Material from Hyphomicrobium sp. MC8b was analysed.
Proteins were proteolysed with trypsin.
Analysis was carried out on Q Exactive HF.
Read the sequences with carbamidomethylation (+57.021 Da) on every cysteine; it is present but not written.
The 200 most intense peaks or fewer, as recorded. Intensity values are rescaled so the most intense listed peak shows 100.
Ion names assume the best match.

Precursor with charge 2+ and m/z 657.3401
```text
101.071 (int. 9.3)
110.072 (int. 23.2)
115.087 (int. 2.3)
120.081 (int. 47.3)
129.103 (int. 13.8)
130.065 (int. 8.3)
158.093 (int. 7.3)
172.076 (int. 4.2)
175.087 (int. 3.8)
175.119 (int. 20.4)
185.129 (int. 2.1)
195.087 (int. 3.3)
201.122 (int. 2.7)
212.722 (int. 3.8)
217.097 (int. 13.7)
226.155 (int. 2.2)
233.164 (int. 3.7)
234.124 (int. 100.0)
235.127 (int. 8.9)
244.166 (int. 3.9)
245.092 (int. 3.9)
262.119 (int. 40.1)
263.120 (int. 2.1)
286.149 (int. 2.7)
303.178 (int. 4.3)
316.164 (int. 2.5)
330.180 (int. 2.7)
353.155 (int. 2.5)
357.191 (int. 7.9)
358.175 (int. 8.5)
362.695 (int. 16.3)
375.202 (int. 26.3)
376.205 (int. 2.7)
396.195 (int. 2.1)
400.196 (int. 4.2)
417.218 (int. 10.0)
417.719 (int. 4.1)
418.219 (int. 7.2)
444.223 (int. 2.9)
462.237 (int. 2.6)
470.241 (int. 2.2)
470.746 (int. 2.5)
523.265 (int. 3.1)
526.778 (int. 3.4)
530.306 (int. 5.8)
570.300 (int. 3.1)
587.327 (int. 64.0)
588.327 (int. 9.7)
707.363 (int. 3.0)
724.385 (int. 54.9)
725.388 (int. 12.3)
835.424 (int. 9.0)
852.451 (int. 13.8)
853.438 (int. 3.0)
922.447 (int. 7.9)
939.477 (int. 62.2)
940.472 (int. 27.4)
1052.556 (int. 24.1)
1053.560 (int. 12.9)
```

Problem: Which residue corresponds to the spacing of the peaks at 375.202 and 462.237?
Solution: The step is 87.035; serine (S) has residue mass 87.032 and matches it.

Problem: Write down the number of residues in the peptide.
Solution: The peptide is 12 residues long.

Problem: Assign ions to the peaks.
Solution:
m/z 101.07: imm Q
m/z 110.07: imm H
m/z 120.08: imm F
m/z 158.09: y1-NH3
m/z 175.12: y1
m/z 195.09: internal HG
m/z 201.12: internal LS
m/z 234.12: a2
m/z 235.13: a2 isotope
m/z 245.09: b2-NH3
m/z 262.12: b2
m/z 263.12: b2 isotope
m/z 286.15: y3-NH3
m/z 303.18: y3
m/z 353.16: internal SQH
m/z 357.19: b3-H2O
m/z 358.18: b3-NH3
m/z 362.70: y7 2+
m/z 375.20: b3
m/z 376.21: b3 isotope
m/z 400.20: y4-NH3
m/z 417.22: y4
m/z 444.22: b4-H2O
m/z 462.24: b4
m/z 470.24: y9 2+
m/z 470.75: y9 2+ isotope
m/z 526.78: y10 2+
m/z 530.31: y5
m/z 570.30: y6-NH3
m/z 587.33: y6
m/z 588.33: y6 isotope
m/z 707.36: y7-NH3
m/z 724.39: y7
m/z 725.39: y7 isotope
m/z 835.42: y8-NH3
m/z 852.45: y8
m/z 922.45: y9-NH3
m/z 939.48: y9
m/z 940.47: y9 isotope
m/z 1052.56: y10
m/z 1053.56: y10 isotope

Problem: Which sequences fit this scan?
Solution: NFLSQHGINGAR
ID confidence: near certain

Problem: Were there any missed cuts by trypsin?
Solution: No site was missed.

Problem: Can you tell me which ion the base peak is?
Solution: Peak at m/z 234.124, assigned a2: the first 2 residues (NF), charge 1+, minus CO.

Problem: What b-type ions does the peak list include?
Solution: b2, b3 and b4.